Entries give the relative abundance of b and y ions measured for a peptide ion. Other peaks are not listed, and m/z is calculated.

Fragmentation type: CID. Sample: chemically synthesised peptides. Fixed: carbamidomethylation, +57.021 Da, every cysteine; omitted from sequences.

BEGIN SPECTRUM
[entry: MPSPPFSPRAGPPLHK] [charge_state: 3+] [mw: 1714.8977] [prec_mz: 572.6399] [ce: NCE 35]
x=199.132 y=1 [y3++]
x=229.101 y=75 [b2]
x=247.658 y=2 [y4++]
x=284.172 y=15 [y2]
x=296.184 y=11 [y5++]
x=316.133 y=123 [b3]
x=360.214 y=3 [y7++]
x=397.256 y=7 [y3]
x=413.185 y=14 [b4]
x=486.791 y=11 [y9++]
x=494.309 y=10 [y4]
x=499.250 y=14 [b9++]
x=510.238 y=6 [b5]
x=530.307 y=83 [y10++]
x=534.768 y=16 [b10++]
x=563.279 y=181 [b11++]
x=591.361 y=2 [y5]
x=603.841 y=63 [y11++]
x=611.805 y=12 [b12++]
x=648.383 y=7 [y6]
x=652.367 y=468 [y12++]
x=657.307 y=5 [b6]
x=660.332 y=2 [b13++]
x=700.893 y=702 [y13++]
x=716.874 y=91 [b14++]
x=719.420 y=5 [y7]
x=744.339 y=876 [b7]
x=744.410 y=876 [y14++]
x=785.403 y=100 [b15++]
x=792.936 y=999 [y15++]
x=841.391 y=2 [b8]
x=875.521 y=4 [y8]
x=997.492 y=8 [b9]
x=1059.606 y=3 [y10]
x=1206.674 y=2 [y11]
END SPECTRUM

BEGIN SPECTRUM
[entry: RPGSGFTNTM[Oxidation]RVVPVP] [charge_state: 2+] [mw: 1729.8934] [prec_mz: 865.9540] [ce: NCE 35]
x=254.161 y=89 [b2]
x=311.183 y=85 [b3]
x=312.192 y=36 [y3]
x=398.215 y=49 [b4]
x=409.201 y=36 [b8++]
x=411.260 y=26 [y4]
x=455.236 y=64 [b5]
x=510.329 y=23 [y5]
x=533.243 y=21 [b10++]
x=565.305 y=19 [y10++]
x=602.305 y=117 [b6]
x=611.293 y=168 [b11++]
x=638.840 y=43 [y11++]
x=666.430 y=185 [y6]
x=667.350 y=106 [y12++]
x=703.352 y=273 [b7]
x=710.362 y=216 [b13++]
x=739.377 y=105 [y14++]
x=758.888 y=106 [b14++]
x=787.903 y=66 [y15++]
x=817.395 y=999 [b8]
x=914.513 y=13 [y8]
x=918.443 y=50 [b9]
x=1028.556 y=28 [y9]
x=1065.478 y=179 [b10]
x=1129.603 y=337 [y10]
x=1221.579 y=130 [b11]
x=1276.672 y=15 [y11]
x=1320.648 y=31 [b12]
x=1333.693 y=29 [y12]
x=1420.725 y=16 [y13]
x=1477.747 y=96 [y14]
x=1516.769 y=59 [b14]
x=1574.800 y=136 [y15]
END SPECTRUM

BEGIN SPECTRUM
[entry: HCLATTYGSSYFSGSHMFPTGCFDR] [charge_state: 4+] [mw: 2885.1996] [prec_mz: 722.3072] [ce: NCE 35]
x=241.613 y=4 [b4++]
x=290.146 y=1 [y2]
x=292.136 y=9 [b5++]
x=298.097 y=10 [b2]
x=299.126 y=6 [y4++]
x=327.637 y=11 [y5++]
x=342.660 y=26 [b6++]
x=378.161 y=3 [y6++]
x=411.181 y=15 [b3]
x=423.183 y=4 [y10+++]
x=424.192 y=44 [b7++]
x=426.687 y=366 [y7++]
x=437.214 y=20 [y3]
x=452.194 y=8 [y11+++]
x=452.703 y=122 [b8++]
x=471.201 y=12 [y12+++]
x=482.218 y=27 [b4]
x=496.219 y=56 [b9++]
x=500.212 y=41 [y13+++]
x=500.221 y=41 [y8++]
x=539.735 y=29 [b10++]
x=549.234 y=22 [y14+++]
x=583.266 y=54 [b5]
x=586.251 y=104 [b16+++]
x=597.245 y=57 [y4]
x=603.589 y=93 [y15+++]
x=621.266 y=60 [b11++]
x=632.599 y=20 [y16+++]
x=634.271 y=47 [y10++]
x=654.266 y=103 [y5]
x=661.610 y=26 [y17+++]
x=677.787 y=104 [y11++]
x=678.954 y=787 [b18+++]
x=684.313 y=169 [b6]
x=694.801 y=118 [b12++]
x=706.298 y=100 [y12++]
x=711.305 y=184 [b19+++]
x=738.317 y=34 [b13++]
x=749.814 y=114 [y13++]
x=755.314 y=75 [y6]
x=766.827 y=35 [b14++]
x=768.654 y=27 [y20+++]
x=802.337 y=24 [y21+++]
x=810.343 y=23 [b15++]
x=817.338 y=14 [b22+++]
x=823.348 y=283 [y14++]
x=826.016 y=1 [y22+++]
x=847.377 y=69 [b7]
x=852.367 y=929 [y7]
x=863.711 y=24 [y23+++]
x=878.873 y=340 [b16++]
x=904.398 y=151 [b8]
x=904.703 y=151 [b24+++]
x=904.880 y=151 [y15++]
x=944.393 y=999 [b17++]
x=948.396 y=81 [y16++]
x=991.912 y=61 [y17++]
x=999.435 y=20 [y8]
x=1017.927 y=939 [b18++]
x=1020.422 y=145 [y18++]
x=1066.454 y=1 [b19++]
x=1078.462 y=24 [b10]
x=1101.954 y=58 [y19++]
x=1116.978 y=15 [b20++]
x=1130.476 y=19 [y9]
x=1145.488 y=1 [b21++]
x=1152.478 y=3 [y20++]
x=1225.504 y=7 [b22++]
x=1241.526 y=13 [b11]
x=1299.038 y=2 [b23++]
x=1354.567 y=3 [y11]
x=1356.551 y=1 [b24++]
END SPECTRUM

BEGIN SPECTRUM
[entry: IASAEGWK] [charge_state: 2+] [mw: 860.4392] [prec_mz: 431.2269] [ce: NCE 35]
x=147.113 y=10 [y1]
x=185.128 y=299 [b2]
x=260.132 y=2 [y4++]
x=272.160 y=23 [b3]
x=295.650 y=1 [y5++]
x=333.192 y=4 [y2]
x=339.166 y=20 [y6++]
x=343.198 y=9 [b4]
x=374.685 y=8 [y7++]
x=390.214 y=42 [y3]
x=472.240 y=12 [b5]
x=519.256 y=53 [y4]
x=529.262 y=3 [b6]
x=590.293 y=59 [y5]
x=677.325 y=999 [y6]
x=715.341 y=13 [b7]
x=748.362 y=181 [y7]
END SPECTRUM